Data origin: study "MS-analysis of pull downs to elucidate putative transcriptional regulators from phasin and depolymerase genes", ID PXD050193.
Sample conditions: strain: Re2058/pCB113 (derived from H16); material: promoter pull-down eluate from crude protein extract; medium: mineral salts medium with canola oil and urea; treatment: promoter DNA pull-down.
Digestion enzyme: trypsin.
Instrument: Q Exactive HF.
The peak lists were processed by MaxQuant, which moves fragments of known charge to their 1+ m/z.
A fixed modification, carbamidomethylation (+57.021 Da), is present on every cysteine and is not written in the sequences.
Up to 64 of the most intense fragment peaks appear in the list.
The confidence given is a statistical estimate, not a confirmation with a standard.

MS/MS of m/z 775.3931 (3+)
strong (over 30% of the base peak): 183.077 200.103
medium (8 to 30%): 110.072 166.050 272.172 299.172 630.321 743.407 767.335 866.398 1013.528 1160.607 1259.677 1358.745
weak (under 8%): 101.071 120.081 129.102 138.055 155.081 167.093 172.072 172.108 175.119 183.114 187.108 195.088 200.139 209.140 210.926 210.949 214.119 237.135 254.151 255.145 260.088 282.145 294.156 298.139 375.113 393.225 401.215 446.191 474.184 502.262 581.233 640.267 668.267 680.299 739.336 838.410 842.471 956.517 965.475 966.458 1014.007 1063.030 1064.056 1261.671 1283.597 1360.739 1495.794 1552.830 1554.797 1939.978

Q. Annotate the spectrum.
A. 101.071 -> Q immonium; 110.072 -> H immonium; 120.081 -> F immonium; 167.093 -> GH-CO internal; 172.072 -> GN internal; 172.108 -> a2; 175.119 -> y1; 183.077 -> b2-NH3; 187.108 -> VS internal; 195.088 -> GH internal; 200.103 -> b2; 209.140 -> HV-CO internal; 214.119 -> NV internal; 237.135 -> HV internal; 255.145 -> y2-NH3; 260.088 -> SGD internal; 272.172 -> y2; 282.145 -> b3-NH3; 294.156 -> VGH internal; 299.172 -> b3; 375.113 -> SGDD internal; 393.225 -> VGHV internal; 401.215 -> y3; 502.262 -> y4; 630.321 -> y5; 743.407 -> y6; 842.471 -> y7; 956.517 -> y8; 1063.030 -> y20 2+; 1160.607 -> y10; 1259.677 -> y11; 1358.745 -> y12; 1495.794 -> y13; 1552.830 -> y14

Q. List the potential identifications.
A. AQVSGDDVGHVVFGNVIQTEPR
Est. probability: 99%

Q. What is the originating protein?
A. Beta-ketothiolase BktB (bktB, Q0KBP1), residues 42 to 63.

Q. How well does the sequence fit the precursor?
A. Calculated m/z: 775.3925; error: +0.8 ppm.